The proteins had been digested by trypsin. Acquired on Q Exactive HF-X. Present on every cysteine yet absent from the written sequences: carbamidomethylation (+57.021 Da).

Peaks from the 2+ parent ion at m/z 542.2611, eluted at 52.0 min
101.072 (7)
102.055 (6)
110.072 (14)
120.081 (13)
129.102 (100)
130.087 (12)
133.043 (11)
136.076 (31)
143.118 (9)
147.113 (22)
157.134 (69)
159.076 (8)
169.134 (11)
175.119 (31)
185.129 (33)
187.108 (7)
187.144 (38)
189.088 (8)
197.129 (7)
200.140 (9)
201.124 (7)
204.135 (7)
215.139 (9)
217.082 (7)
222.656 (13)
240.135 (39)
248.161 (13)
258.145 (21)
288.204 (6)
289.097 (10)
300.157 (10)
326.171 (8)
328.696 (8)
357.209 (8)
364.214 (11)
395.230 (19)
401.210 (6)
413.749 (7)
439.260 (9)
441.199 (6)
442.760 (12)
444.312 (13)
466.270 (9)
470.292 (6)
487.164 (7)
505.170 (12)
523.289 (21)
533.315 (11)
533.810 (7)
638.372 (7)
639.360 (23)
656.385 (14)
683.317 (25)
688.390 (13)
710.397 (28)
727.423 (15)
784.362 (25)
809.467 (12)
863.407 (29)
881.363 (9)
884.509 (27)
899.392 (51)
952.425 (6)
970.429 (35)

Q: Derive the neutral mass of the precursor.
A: 1082.508 Da, found by subtracting 1.00728 from the m/z and multiplying the difference by 2.

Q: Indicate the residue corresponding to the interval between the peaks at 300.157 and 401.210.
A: The gap equals 101.053 and corresponds to threonine (T), which has a residue mass of 101.048.

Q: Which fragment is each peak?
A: 120.081 [F immonium], 129.102 [y1-H2O], 130.087 [y1-NH3], 133.043 [C(cam) immonium], 147.113 [y1], 157.134 [a2], 185.129 [b2], 248.161 [y2], 289.097 [CGA internal], 300.157 [b3], 395.230 [y3], 401.210 [b4], 441.199 [y8-H2O++], 466.270 [y4], 523.289 [y5], 683.317 [y6], 784.362 [y7], 899.392 [y8], 952.425 [y9-H2O], 970.429 [y9]

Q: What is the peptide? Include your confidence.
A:
1) LADTCGAFTK, 0.99

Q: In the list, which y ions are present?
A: y1, y2, y3, y4, y5, y6, y7, y8 and y9.

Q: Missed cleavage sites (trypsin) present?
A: Missed cleavages: none.